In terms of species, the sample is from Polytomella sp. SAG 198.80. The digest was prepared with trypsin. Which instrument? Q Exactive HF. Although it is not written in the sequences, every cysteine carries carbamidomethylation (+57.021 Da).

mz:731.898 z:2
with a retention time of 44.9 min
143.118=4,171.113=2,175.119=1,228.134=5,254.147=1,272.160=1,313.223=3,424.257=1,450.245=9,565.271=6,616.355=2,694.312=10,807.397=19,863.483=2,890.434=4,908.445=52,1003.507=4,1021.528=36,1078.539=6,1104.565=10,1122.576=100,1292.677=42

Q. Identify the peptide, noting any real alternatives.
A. AVGITLTLEDFQR
Match probability: 99%

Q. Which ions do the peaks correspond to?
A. 143.12 a2; 171.11 b2; 175.12 y1; 228.13 b3; 254.15 int(GIT-H2O); 272.16 int(GIT); 424.26 b5-H2O; 450.25 y3; 565.27 y4; 694.31 y5; 807.40 y6; 890.43 y7-H2O; 908.45 y7; 1021.53 y8; 1104.57 y9-H2O; 1122.58 y9; 1292.68 y11

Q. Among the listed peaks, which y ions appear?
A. y1, y3, y4, y5, y6, y7, y8, y9 and y11.

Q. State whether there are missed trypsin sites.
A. None.

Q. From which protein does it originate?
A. dihydroxy-acid dehydratase (PPAR00522_LOCUS10829, A0A7S0YG48, Polytomella parva), residues 327 to 339.